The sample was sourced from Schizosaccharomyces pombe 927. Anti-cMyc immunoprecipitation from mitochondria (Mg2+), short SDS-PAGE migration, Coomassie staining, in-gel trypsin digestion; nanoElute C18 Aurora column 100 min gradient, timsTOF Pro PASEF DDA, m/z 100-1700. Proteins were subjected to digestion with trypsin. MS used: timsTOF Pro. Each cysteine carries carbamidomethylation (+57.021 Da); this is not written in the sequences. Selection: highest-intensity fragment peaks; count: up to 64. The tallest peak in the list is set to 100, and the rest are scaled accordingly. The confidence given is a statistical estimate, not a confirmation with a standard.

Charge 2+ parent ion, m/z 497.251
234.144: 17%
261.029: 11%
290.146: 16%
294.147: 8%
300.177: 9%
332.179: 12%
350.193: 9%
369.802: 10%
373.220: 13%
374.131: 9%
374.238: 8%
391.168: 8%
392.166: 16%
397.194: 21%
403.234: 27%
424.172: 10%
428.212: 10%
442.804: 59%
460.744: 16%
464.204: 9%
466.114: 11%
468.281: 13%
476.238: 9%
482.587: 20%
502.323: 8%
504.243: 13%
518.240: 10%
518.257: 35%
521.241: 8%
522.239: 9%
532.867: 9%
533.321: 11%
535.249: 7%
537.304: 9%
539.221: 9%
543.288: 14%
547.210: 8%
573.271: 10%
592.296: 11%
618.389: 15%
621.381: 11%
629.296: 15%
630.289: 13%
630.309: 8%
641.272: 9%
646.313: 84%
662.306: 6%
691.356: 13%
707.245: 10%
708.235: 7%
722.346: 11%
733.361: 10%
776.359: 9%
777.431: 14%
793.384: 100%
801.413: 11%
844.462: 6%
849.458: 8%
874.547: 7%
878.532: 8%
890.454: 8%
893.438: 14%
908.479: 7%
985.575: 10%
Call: SIFQDIDR
How sure: near certain, 99%
Other candidates: nothing close
Formula: C43H68N12O15
Explained intensity: 35%
Bond coverage: 5 of 7
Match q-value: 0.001
Order not fixed by the main ion series: S1-I2, D7-R8
Interpreted peaks: y2+ (290.146) | y6++ (397.194) | y3+ (403.234) | internal IFQD (504.243) | y4+ (518.257) | b5-H2O+ (573.271) | y5-NH3+ (629.296) | y5+ (646.313) | y6-NH3+ (776.359) | y6+ (793.384)